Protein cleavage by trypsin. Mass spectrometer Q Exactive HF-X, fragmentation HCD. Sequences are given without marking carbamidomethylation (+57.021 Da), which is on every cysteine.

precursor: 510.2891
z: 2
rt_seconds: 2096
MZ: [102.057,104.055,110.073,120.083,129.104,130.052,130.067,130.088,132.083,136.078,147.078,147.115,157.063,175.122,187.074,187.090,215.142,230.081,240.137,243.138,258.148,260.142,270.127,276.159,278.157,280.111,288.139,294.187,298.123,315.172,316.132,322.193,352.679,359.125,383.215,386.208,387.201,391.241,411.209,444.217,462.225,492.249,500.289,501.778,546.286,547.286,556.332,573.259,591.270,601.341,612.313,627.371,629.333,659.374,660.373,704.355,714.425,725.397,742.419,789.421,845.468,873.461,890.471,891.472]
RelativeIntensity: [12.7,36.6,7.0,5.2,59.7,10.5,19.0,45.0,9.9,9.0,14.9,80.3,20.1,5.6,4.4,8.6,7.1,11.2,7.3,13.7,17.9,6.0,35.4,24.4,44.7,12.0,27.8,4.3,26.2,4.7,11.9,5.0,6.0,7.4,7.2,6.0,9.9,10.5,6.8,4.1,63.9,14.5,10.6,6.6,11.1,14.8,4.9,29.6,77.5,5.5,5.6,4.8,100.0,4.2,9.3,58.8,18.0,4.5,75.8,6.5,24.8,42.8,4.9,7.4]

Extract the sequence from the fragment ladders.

The neutral mass calculated from the precursor m/z 510.2891 and charge 2+ is 1018.564 Da.

We read the y series from the C-terminus, starting from water plus a proton (19.018):
y1 147.115: +128.097 = K
y2 278.157: +131.042 = M
y3 391.241: +113.084 = L/I
Taking the last y ion from MH+ leaves 628.33 = a stretch that the mass alone does not identify

From the N-terminus, the b series, with one proton (1.007) as its origin:
b ion 387.201: +386.194 = a stretch that the mass alone does not identify
b ion 500.289: +113.088 = L/I
b ion 629.333: +129.044 = E
b ion 742.419: +113.086 = L/I
b ion 873.461: +131.042 = M
What is left from the last b ion to MH+ less water: 128.10 = K

The steps fix {386.194}LELMK, where a mass stands for residues that they leave open. Any L could be I.

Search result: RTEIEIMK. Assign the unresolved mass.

386.194 = RTE (calculated 386.191)
Whole peptide: calculated 1018.548 Da, measured 1018.564.

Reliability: 99%
Peaks accounted for: 102.057 (immonium E), 104.055 (immonium M), 129.104 (y1-H2O), 130.088 (y1-NH3), 147.115 (y1), 278.157 (y2), 315.172 (b5(2+)), 387.201 (b3), 391.241 (y3), 500.289 (b4), 501.778 (prec-NH3(2+)), 601.341 (a5), 629.333 (b5), 714.425 (a6), 725.397 (b6-NH3), 742.419 (b6), 845.468 (a7), 873.461 (b7)